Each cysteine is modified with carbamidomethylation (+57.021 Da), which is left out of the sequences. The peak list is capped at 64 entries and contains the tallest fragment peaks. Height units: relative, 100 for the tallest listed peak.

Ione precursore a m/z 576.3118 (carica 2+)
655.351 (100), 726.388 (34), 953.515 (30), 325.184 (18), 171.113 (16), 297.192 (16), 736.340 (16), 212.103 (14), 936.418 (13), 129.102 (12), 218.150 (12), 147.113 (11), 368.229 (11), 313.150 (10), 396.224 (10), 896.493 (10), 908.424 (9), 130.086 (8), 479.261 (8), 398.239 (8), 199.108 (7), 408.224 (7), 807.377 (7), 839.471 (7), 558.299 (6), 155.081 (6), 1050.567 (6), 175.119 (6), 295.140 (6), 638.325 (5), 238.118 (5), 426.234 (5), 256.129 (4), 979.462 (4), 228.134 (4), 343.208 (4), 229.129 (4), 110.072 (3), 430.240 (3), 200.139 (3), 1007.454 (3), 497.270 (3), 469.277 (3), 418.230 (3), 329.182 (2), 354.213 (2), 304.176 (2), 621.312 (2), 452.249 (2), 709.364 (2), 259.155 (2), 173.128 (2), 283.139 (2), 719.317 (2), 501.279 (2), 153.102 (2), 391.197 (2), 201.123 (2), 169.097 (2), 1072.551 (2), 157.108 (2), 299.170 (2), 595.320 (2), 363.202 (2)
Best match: TPGGLAPGASPAR - 99%
Mass error: -0.4 ppm | Explained intensity: 69% | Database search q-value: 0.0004 | Observed mass: 1150.609 Da
Assigned peaks:
655.351 (100) (y7), 726.388 (34) (y8), 953.515 (30) (y11), 325.184 (18) (internal PGGL), 171.113 (16) (a2), 297.192 (16) (?), 736.340 (16) (?), 212.103 (14) (internal PGG), 936.418 (13) (?), 129.102 (12) (?), 218.150 (12) (?), 147.113 (11) (?), 368.229 (11) (?), 313.150 (10) (b4), 396.224 (10) (internal PGGLA), 896.493 (10) (y10), 908.424 (9) (?), 130.086 (8) (?), 479.261 (8) (b6-H2O), 398.239 (8) (a5), 199.108 (7) (b2), 408.224 (7) (b5-H2O), 807.377 (7) (?), 839.471 (7) (y9), 558.299 (6) (y6), 155.081 (6) (internal PG), 1050.567 (6) (y12), 175.119 (6) (y1), 295.140 (6) (b4-H2O), 638.325 (5) (y7-NH3), 238.118 (5) (b3-H2O), 426.234 (5) (b5), 256.129 (4) (b3), 979.462 (4) (?), 228.134 (4) (a3), 343.208 (4) (y3), 229.129 (4) (y2-NH3), 110.072 (3) (?), 430.240 (3) (y4), 200.139 (3) (?), 1007.454 (3) (?), 497.270 (3) (b6), 469.277 (3) (a6), 418.230 (3) (?), 329.182 (2) (?), 354.213 (2) (?), 304.176 (2) (?), 621.312 (2) (?), 452.249 (2) (?), 709.364 (2) (y8-NH3), 259.155 (2) (?), 173.128 (2) (?), 283.139 (2) (?), 719.317 (2) (?), 501.279 (2) (y5), 153.102 (2) (?), 391.197 (2) (?), 201.123 (2) (?), 169.097 (2) (internal AP), 1072.551 (2) (?), 157.108 (2) (y1-H2O), 299.170 (2) (internal GGLA), 595.320 (2) (?), 363.202 (2) (?)

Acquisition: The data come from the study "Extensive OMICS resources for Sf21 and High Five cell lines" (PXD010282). The study covers Spodoptera frugiperda and Trichoplusia ni. Proteins were cut into peptides with trypsin. Note that fragments of known charge are reported as if singly charged.